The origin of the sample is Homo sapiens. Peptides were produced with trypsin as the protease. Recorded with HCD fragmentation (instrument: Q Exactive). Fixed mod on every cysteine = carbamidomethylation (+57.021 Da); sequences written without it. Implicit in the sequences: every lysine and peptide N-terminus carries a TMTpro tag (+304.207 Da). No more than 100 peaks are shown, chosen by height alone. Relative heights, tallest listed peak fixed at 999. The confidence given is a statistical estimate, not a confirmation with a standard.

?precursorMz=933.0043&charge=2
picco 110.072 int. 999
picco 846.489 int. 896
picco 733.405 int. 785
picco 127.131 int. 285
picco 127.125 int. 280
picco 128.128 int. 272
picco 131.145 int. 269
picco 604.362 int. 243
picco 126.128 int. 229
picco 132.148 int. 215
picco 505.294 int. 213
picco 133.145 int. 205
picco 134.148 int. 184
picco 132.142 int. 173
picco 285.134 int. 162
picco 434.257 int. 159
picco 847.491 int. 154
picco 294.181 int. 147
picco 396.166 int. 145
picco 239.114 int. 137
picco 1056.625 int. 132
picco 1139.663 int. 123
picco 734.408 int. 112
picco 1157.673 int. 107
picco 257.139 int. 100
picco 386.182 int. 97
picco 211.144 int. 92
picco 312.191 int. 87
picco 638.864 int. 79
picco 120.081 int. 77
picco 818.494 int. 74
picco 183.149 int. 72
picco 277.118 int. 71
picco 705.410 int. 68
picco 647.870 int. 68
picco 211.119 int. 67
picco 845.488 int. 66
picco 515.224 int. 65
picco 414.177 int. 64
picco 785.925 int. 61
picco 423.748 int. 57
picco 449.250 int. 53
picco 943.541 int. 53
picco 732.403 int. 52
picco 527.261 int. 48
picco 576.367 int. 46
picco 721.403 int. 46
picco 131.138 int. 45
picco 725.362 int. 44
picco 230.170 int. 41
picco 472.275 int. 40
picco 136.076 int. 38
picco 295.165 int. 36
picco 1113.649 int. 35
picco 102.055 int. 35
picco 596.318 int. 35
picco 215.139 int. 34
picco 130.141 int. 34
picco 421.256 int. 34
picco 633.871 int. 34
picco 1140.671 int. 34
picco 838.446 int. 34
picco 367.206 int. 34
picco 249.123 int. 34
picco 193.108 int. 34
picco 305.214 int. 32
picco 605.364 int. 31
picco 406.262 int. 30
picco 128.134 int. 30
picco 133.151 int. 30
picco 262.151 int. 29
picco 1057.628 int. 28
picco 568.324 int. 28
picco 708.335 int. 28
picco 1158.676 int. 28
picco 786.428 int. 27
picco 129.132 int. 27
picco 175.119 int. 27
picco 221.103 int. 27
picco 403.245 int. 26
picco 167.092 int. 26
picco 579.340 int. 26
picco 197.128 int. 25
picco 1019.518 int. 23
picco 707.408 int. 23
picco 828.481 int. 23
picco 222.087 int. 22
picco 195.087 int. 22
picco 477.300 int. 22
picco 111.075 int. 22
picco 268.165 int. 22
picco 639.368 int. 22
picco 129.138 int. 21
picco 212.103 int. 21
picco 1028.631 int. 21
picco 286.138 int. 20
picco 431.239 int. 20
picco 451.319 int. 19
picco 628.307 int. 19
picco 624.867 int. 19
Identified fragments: {"295.165": "y_2+", "708.335": "y_5+", "1019.518": "y_8+", "434.257": "b_1+", "505.294": "b_2+", "604.362": "b_3+", "733.405": "b_4+", "846.489": "b_5+", "943.541": "b_6+", "1056.625": "b_7+", "1157.673": "b_8+", "647.870": "b_9++", "721.403": "b_10++", "785.925": "b_11++", "828.481": "b_5-H2O+", "1139.663": "b_8-H2O+", "638.864": "b_9-H2O++", "406.262": "a_1+", "477.300": "a_2+", "576.367": "a_3+", "705.410": "a_4+", "818.494": "a_5+", "1028.631": "a_7+", "183.149": "LP-CO internal", "197.128": "LT-H2O internal", "211.119": "TH-CO internal", "211.144": "LP internal", "215.139": "LT internal", "221.103": "TH-H2O internal", "239.114": "TH internal", "249.123": "FE-CO internal", "257.139": "HF-CO internal", "277.118": "FE internal", "285.134": "HF internal", "294.181": "PLT-H2O internal", "312.191": "PLT internal", "386.182": "THF internal", "396.166": "HFE-H2O internal", "414.177": "HFE internal", "449.250": "PLTH internal", "515.224": "THFE internal", "527.261": "HFEL internal", "596.318": "PLTHF internal", "725.362": "PLTHFE internal", "102.055": "Imm-E", "110.072": "Imm-H", "120.081": "Imm-F", "136.076": "Imm-Y", "305.214": "cleaved tag", "126.128": "reporter", "127.125": "reporter", "127.131": "reporter", "128.128": "reporter", "128.134": "reporter", "129.132": "reporter", "129.138": "reporter", "130.141": "reporter", "131.138": "reporter", "131.145": "reporter", "132.142": "reporter", "132.148": "reporter", "133.145": "reporter", "133.151": "reporter", "134.148": "reporter", "111.075": "Imm-H iso1", "286.138": "HF internal iso1", "605.364": "b_3+ iso1", "639.368": "b_9-H2O++ iso1", "734.408": "b_4+ iso1", "786.428": "b_11++ iso1", "847.491": "b_5+ iso1", "1057.628": "b_7+ iso1", "1140.671": "b_8-H2O+ iso1", "1158.676": "b_8+ iso1"}
Leading candidate: EAVELPLTHFELY (secure)
Calculated mass: 1863.9943 Da
Error: -0.1 ppm
Bonds covered: 11 of 12
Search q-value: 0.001
Protein: 26S proteasome regulatory subunit 6B (PSMC4, P43686)
Protein's organism: Homo sapiens
Measured neutral mass: 1863.994 Da